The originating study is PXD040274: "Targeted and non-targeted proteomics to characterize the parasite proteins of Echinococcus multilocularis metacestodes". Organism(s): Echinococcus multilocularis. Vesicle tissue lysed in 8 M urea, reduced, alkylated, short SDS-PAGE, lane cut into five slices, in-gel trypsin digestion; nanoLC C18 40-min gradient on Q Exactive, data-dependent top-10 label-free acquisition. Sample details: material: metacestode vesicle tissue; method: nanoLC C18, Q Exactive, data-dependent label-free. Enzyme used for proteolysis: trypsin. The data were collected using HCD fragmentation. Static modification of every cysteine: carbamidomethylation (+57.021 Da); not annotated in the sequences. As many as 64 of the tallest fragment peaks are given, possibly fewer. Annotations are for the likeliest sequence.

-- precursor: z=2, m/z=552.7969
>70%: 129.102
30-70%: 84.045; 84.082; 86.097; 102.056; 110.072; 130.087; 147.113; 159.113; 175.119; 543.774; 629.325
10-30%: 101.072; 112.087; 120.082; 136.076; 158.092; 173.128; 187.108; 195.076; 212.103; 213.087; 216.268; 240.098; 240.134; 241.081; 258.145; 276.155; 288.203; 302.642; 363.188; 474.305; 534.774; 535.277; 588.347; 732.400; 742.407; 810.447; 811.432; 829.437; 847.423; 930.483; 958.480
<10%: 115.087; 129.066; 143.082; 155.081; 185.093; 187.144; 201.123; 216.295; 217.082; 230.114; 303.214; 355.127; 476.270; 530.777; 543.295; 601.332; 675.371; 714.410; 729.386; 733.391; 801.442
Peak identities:
147.113: y1 +K
276.155: y2 +E
363.188: y3 +S
476.270: y4 +I
629.325: b5
742.407: b6 +I
829.437: b7 +S
958.480: b8 +E
129.102: y1-18
130.087: y1-17
258.145: y2-18
930.483: y8-18
811.432: b7-18
601.332: a5
714.410: a6
801.442: a7
84.045: E-18 immonium
84.082: K-17 immonium
86.097: L/I immonium
102.056: E immonium
112.087: R-17 immonium
Putative peptide: RLETEISEK
Conf.: very high, 99%
Elemental formula: C46H81N13O18
Bond coverage: 4 of 8
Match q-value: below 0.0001
Source protein: Myosin heavy chain non muscle (EmuJ_000479300, A0A068Y5H6)
Neutral mass: 1103.579 Da
Residues the ladder does not order: R1-E5